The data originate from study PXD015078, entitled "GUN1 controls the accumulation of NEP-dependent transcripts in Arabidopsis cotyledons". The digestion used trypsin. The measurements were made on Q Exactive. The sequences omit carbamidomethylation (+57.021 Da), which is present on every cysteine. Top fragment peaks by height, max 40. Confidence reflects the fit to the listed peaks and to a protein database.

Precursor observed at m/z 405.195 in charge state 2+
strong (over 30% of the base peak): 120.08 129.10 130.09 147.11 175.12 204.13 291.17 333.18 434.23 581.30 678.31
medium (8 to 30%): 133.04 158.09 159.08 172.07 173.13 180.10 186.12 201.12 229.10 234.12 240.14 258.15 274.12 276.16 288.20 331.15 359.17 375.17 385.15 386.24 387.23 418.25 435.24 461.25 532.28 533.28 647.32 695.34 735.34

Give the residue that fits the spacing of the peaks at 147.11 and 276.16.
The distance between the peaks is 129.05, which fits the residue mass of glutamate (E), 129.04.

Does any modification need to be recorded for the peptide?
None.

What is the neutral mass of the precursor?
Mass (neutral) 808.375 Da, computed as (m/z − 1.00728) × 2.

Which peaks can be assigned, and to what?
y1: 147.11
y2: 276.16
y3: 333.18
y4: 434.23
y5: 581.30
y6: 695.34
b3: 229.10
y1-H2O: 129.10
y1-NH3: 130.09
y2-H2O: 258.15
y6-NH3: 678.31
int. TG: 159.08
int. GN: 172.07
imm. F: 120.08

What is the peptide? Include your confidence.
GGNFTGEK
How sure: confident